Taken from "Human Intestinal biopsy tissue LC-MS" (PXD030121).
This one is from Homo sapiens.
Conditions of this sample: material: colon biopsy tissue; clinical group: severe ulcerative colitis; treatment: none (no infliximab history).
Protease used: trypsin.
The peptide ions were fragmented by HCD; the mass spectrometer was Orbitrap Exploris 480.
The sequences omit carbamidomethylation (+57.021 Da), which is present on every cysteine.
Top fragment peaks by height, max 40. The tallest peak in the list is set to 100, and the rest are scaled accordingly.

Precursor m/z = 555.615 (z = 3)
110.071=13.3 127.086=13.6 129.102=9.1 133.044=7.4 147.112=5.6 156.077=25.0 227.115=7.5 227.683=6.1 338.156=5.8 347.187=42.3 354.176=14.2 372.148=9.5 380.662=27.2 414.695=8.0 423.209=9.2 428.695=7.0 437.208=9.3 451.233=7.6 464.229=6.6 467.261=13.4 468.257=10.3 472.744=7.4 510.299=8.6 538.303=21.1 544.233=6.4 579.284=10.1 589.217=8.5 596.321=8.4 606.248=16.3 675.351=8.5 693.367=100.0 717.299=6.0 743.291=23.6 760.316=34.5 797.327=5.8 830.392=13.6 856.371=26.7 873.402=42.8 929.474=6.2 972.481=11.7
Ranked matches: {"CGAHYK(+43.01)LVPQQLAH": "90%"}
Share of listed intensity explained: 74% | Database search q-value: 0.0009 | Protein match: Cytochrome c oxidase subunit 5B, mitochondrial (COX5B, P10606) | Protein's organism: Homo sapiens | Observed mass: 1663.823 Da | Order not fixed by the main ion series: C1-Y5, Q11-L12
Peak annotations: 110.071 [H immonium]; 133.044 [a1]; 156.077 [y1]; 227.115 [y2]; 347.187 [y6^2]; 354.176 [int(PQQ)]; 372.148 [b6-NH3^2]; 380.662 [b6^2]; 428.695 [b7-NH3^2]; 437.208 [b7^2]; 451.233 [y4-NH3]; 467.261 [int(PQQL)]; 468.257 [y4]; 579.284 [y5-NH3]; 589.217 [b5]; 596.321 [y5]; 693.367 [y6]; 743.291 [b6-NH3]; 760.316 [b6]; 856.371 [b7-NH3]; 873.402 [b7]; 972.481 [b8]